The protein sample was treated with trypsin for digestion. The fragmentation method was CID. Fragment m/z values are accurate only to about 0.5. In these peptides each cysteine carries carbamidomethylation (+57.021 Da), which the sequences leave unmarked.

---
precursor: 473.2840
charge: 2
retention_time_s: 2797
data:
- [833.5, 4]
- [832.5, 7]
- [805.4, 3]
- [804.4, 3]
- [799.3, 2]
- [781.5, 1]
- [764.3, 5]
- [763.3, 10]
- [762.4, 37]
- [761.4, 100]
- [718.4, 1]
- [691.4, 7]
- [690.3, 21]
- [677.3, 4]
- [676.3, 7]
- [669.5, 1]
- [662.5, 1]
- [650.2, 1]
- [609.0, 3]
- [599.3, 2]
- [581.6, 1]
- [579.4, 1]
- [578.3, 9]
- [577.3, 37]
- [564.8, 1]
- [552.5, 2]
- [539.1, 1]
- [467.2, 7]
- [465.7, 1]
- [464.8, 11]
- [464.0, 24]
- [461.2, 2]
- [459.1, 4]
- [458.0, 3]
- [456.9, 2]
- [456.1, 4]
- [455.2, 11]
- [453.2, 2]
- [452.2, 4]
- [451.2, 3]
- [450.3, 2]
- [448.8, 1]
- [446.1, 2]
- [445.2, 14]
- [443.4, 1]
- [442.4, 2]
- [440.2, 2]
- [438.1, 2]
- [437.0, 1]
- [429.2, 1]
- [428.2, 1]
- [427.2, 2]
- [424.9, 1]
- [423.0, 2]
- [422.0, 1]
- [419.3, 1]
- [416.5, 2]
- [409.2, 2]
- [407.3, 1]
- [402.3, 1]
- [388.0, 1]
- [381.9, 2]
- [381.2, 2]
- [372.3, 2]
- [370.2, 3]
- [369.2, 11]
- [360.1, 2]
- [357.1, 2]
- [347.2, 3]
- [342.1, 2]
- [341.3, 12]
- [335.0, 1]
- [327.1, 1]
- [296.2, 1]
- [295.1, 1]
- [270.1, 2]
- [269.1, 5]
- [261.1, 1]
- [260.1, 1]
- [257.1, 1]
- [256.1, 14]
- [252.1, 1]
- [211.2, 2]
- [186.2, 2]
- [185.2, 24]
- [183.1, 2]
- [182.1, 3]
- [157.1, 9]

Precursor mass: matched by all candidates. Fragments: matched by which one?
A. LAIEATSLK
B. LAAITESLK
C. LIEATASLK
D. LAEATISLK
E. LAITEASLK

Answer: B, LAAITESLK. Matches (b and y ions) = 11 for A, 13 for B, 9 for C, 9 for D and 9 for E.

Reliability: 99%
Ion assignments:
- y3, 347.2
- y5, 577.3
- y6, 690.3
- y7, 761.4
- y7(2+), 381.2
- y8, 832.5
- b2, 185.2
- b3, 256.1
- b4, 369.2
- b5-H2O, 452.2
- a2, 157.1
- a4, 341.3
- a5, 442.4
- precursor-H2O(2+), 464.0
- b4 M+1, 370.2
- b5-H2O M+1, 453.2
- y5 M+1, 578.3
- y6 M+1, 691.4
- y7 M+1, 762.4
- y8 M+1, 833.5